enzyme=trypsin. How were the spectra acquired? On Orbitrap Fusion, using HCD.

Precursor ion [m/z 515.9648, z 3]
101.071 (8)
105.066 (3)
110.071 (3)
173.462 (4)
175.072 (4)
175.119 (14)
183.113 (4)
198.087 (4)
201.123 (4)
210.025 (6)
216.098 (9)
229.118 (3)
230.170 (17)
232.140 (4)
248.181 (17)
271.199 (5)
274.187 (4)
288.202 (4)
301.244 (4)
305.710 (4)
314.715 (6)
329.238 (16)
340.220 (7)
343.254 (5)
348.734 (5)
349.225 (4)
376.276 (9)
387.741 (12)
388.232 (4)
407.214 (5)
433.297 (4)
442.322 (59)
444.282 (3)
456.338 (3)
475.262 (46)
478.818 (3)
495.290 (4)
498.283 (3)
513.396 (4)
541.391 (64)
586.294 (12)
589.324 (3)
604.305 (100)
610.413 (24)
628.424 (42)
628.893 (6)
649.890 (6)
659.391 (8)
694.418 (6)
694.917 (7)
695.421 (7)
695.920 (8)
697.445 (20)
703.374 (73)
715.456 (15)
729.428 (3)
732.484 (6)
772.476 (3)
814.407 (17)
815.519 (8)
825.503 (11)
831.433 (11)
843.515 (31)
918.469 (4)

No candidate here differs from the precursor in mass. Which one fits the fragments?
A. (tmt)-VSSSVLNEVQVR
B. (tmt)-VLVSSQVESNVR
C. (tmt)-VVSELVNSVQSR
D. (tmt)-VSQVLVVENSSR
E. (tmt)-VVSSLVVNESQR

Best fit: B
Ion matches (b and y): 3 for A, 14 for B, 2 for C, 2 for D and 4 for E.

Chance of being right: 0.99
Assignments: y1 (175.119) | y2 (274.187) | y3 (388.232) | y4 (475.262) | y5 (604.305) | y6 (703.374) | y7 (831.433) | y8 (918.469) | b1 (329.238) | b2 (442.322) | b3 (541.391) | b4 (628.424) | b5 (715.456) | b6 (843.515) | y5-H2O (586.294) | y7-NH3 (814.407) | y7-H2O²⁺ (407.214) | b4-H2O (610.413) | b5-H2O (697.445) | b6-H2O (825.503) | a1 (301.244) | a3 (513.396) | a6 (815.519) | internal SS (175.072) | internal SQ-H2O (198.087) | internal VE-CO (201.123) | internal SQ (216.098) | internal VE (229.118) | immonium Q (101.071) | cleaved tag (230.170)